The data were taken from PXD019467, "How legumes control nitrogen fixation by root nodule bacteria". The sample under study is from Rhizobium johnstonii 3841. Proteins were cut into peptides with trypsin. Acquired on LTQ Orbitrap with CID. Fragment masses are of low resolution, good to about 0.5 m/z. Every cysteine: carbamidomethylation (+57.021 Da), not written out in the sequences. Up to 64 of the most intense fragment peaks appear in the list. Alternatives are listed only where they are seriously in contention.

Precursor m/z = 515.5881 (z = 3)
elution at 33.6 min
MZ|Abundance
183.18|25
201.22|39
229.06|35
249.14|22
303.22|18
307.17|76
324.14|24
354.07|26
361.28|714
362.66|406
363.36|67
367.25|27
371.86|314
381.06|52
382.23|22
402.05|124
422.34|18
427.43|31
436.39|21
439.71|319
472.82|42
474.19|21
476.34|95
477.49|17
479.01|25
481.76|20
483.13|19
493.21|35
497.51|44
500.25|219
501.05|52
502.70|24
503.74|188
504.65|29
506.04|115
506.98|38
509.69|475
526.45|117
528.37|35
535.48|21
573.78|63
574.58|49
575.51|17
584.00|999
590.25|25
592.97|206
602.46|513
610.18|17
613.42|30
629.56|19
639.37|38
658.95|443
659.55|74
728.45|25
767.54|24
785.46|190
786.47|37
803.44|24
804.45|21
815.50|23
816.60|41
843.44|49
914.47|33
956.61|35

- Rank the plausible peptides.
    EVLGFKEEHDWR, confident

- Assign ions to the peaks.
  {"201.22": "a2", "229.06": "b2", "361.28": "y2", "371.86": "y5++", "402.05": "y9+++ or b7++", "436.39": "y6++", "439.71": "y10+++", "476.34": "y3", "477.49": "y3 isotope", "500.25": "y7++", "509.69": "prec-H2O+++", "526.45": "b9-H2O++", "528.37": "b5-H2O", "535.48": "b9++", "573.78": "y8++", "584.00": "b10-H2O++", "592.97": "b10++", "602.46": "y9++", "613.42": "y4", "658.95": "y10++", "785.46": "b7-H2O", "786.47": "b7-H2O isotope", "803.44": "b7", "914.47": "b8-H2O"}

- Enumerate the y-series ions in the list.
  y2, y3, y4, y5, y6, y7, y8, y9 and y10.

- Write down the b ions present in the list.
  b2, b7, b9 and b10.

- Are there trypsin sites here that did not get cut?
  1 found, after K6.

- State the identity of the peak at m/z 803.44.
  The m/z 803.44 peak is b7, meaning the first 7 residues (EVLGFKE), charge 1+.